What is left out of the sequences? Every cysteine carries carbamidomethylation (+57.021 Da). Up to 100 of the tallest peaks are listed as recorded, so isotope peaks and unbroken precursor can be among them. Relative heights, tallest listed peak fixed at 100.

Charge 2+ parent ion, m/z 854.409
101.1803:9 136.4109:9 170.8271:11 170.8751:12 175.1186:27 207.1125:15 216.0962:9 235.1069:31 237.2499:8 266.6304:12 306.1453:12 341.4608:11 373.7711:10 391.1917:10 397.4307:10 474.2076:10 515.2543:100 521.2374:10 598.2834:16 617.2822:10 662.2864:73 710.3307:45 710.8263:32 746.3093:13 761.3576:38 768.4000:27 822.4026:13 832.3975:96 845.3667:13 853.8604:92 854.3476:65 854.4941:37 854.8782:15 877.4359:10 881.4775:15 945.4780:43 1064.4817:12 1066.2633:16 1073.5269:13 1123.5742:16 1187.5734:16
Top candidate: SFANTNQLAVM(ox)PQDR - confident, 99%
Mods: oxidation on M11 | Formula: C71H114N22O25S | Monoisotopic mass: 1706.8046 Da | Share of listed intensity explained: 54% | Cleavages seen: 10 of 14 | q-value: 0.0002 | Protein's organism: Marchantia polymorpha | Measured neutral mass: 1706.803 Da | Order not fixed by the main ion series: S1-F2, N4-T5, P12-D14
Fragment assignments:
  175.1186 y1+
  207.1125 a2+
  216.0962 int NT
  235.1069 b2+
  306.1453 b3+
  515.2543 y4+
  521.2374 b5+
  662.2864 y5+
  746.3093 b7-NH3+
  761.3576 y6+
  768.4000 y7-CH4SO+
  822.4026 precursor-CH4SO++
  832.3975 y7+
  881.4775 y8-CH4SO+
  945.4780 y8+
  1073.5269 y9+
  1123.5742 y10-CH4SO+
  1187.5734 y10+

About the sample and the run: This sample is of Marchantia polymorpha origin. Sample conditions: run type: fraction series; material: thallus with rhizoids; pooled conditions: Tak-1, Tak-2, Mpfer-1, Mpmri-1; extract: strong cation exchange fractionation; fraction: SCX fraction 6. Digestion was done with trypsin. Fragmentation: HCD; instrument: Q Exactive Plus.